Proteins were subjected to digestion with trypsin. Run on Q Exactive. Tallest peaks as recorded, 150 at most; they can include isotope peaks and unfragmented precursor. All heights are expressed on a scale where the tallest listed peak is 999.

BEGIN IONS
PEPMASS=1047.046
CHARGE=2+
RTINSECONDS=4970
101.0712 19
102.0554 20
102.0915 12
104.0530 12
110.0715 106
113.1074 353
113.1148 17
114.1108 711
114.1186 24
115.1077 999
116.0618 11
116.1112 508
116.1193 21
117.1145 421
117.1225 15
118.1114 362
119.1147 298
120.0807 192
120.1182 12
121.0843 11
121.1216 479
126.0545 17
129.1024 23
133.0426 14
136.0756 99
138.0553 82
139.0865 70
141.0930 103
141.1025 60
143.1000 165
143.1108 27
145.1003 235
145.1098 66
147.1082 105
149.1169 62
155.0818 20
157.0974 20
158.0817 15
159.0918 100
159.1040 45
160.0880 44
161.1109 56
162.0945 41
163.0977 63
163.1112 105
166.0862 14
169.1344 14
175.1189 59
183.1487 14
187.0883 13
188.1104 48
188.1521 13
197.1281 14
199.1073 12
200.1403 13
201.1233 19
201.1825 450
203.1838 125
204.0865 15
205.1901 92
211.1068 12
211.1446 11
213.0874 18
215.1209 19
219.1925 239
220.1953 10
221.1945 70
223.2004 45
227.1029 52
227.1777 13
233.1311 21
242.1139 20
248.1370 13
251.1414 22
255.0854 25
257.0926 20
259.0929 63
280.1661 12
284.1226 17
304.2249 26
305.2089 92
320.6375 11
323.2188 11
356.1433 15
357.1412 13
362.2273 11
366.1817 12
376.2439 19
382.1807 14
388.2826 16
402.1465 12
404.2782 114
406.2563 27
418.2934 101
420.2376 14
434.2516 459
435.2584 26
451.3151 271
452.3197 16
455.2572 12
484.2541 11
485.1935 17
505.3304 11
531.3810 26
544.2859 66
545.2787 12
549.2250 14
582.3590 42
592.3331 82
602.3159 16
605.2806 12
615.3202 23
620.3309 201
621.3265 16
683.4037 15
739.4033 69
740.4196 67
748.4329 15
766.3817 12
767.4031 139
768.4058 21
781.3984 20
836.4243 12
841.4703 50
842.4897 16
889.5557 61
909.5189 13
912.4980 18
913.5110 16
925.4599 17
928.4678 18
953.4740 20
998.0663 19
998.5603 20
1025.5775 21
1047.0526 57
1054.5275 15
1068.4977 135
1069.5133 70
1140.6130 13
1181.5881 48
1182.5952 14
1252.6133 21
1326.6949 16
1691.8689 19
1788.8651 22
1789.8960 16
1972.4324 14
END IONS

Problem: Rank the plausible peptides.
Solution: [+304.2054]-EWFWDLATGTMK[+304.2054] 0.99

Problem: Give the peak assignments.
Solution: 102.0554 imm. E, 104.0530 imm. M, 113.1074 tag reporter, 113.1148 tag reporter, 114.1108 tag reporter, 114.1186 tag reporter, 115.1077 tag reporter, 116.1112 tag reporter, 116.1193 tag reporter, 117.1145 tag reporter, 117.1225 tag reporter, 118.1114 tag reporter, 119.1147 tag reporter, 120.1182 tag reporter, 121.1216 tag reporter, 159.0918 imm. W, 305.2089 cleaved tag, 406.2563 a1+, 434.2516 b1+, 435.2584 b1+ iso1, 451.3151 y1+, 452.3197 y1+ iso1, 582.3590 y2+, 592.3331 a2+, 602.3159 b2-H2O+, 620.3309 b2+, 683.4037 y3+, 739.4033 a3+, 740.4196 y4+, 767.4031 b3+, 768.4058 b3+ iso1, 841.4703 y5+, 912.4980 y6+, 953.4740 b4+, 1025.5775 y7+, 1047.0526 precursor++, 1068.4977 b5+, 1140.6130 y8+, 1181.5881 b6+, 1182.5952 b6+ iso1, 1252.6133 b7+, 1326.6949 y9+

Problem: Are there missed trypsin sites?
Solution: No, none.

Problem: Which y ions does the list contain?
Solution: y1, y2, y3, y4, y5, y6, y7, y8 and y9.

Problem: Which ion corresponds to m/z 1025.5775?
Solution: m/z 1025.5775 corresponds to y7+, i.e. the last 7 residues (LATGTMK), charge 1+.

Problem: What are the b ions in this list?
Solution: b1, b2, b3, b4, b5, b6 and b7.